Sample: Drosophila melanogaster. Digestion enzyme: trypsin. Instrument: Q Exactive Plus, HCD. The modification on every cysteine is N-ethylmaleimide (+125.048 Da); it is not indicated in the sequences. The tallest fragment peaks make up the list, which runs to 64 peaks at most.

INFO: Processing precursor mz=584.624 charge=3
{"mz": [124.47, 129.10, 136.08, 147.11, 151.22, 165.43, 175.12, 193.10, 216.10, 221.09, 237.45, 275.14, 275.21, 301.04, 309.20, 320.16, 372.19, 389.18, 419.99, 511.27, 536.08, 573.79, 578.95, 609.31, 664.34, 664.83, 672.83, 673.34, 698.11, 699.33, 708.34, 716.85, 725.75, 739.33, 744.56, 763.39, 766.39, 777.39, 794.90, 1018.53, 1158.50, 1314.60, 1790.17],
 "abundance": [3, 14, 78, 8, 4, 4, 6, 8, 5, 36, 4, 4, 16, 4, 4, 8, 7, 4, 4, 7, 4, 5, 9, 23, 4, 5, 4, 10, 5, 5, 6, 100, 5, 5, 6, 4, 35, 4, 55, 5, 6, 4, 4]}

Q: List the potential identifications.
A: YGVSQAQEQDKQDKK
Probability correct: 99%

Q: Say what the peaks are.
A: {"y1-H2O": 129.10, "Y immonium": 136.08, "y1": 147.11, "a2": 193.10, "internal SQ": 216.10, "b2": 221.09, "y2": 275.21, "b3": 320.16, "internal QDK": 372.19, "b4-H2O": 389.18, "y13+++": 511.27, "y9++": 573.79, "precursor-NH3+++": 578.95, "y10++": 609.31, "y11-H2O++": 664.34, "y11-NH3++": 664.83, "y11++": 673.34, "y12-NH3++": 708.34, "y12++": 716.85, "b13++": 739.33, "y13++": 766.39, "y14++": 794.90}